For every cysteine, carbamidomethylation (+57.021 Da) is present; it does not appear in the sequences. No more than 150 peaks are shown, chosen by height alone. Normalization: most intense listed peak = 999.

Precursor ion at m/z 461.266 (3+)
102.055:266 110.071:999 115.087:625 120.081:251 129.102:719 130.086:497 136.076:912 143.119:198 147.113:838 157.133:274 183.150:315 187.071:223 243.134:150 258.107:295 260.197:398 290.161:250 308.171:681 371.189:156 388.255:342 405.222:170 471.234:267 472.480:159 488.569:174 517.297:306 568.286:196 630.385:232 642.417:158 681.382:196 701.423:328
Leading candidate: GLHYPIALEGALK - 99%
Mods: none; Formula: C65H104N16O17; Theoretical neutral mass: 1380.7765 Da; Share of listed intensity explained: 77%; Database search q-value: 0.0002; Source protein: Glutamine--fructose-6-phosphate aminotransferase [isomerizing] (glmS, Q0KF06); Residues: 477-489; Residues whose order the peaks leave open: G1-H3, G10-A11
Peak annotations: 102.055 Imm-E, 110.071 Imm-H, 129.102 y1-H2O, 130.086 y1-NH3, 136.076 Imm-Y, 143.119 a2, 147.113 y1, 187.071 int(EG), 243.134 int(LE), 258.107 int(EGA), 260.197 y2, 290.161 b3-H2O, 308.171 b3, 388.255 y4, 471.234 b4, 517.297 y5, 568.286 b5, 630.385 y6, 701.423 y7

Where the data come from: Species sampled: Cupriavidus necator H16. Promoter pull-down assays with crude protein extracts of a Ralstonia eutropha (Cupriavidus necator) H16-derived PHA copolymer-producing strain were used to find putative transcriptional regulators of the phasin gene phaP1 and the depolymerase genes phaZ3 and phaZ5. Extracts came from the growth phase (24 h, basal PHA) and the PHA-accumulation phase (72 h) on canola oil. Experimental condition: strain: Re2058/pCB113 (derived from H16); material: promoter pull-down eluate from crude protein extract; medium: mineral salts medium with canola oil and urea; treatment: promoter DNA pull-down. Digestion of the proteins employed trypsin. Source instrument: Q Exactive HF. Fragments with a clear isotope pattern were recalculated as singly charged ions.